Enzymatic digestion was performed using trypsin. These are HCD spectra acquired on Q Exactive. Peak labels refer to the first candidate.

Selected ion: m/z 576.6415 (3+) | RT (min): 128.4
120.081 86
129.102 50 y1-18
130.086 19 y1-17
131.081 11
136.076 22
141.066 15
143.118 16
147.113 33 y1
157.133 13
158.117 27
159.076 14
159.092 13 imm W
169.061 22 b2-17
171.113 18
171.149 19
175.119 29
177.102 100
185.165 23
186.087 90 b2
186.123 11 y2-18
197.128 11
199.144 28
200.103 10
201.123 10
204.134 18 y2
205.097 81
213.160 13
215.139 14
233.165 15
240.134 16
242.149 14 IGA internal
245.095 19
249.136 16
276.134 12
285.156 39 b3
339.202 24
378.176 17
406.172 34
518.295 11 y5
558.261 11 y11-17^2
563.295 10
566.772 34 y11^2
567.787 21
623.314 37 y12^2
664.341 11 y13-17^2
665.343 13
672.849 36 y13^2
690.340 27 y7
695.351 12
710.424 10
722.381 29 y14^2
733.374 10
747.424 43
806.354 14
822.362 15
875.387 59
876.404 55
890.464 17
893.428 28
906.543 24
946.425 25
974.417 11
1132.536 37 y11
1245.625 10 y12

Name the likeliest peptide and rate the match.
1. ANVVVIGAQWGDEGKGK: near certain

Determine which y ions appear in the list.
y1, y2, y5, y7, y11, y12, y13 and y14.

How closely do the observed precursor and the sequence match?
Referenced to the computed m/z of 576.6407, the error is +1.4 ppm.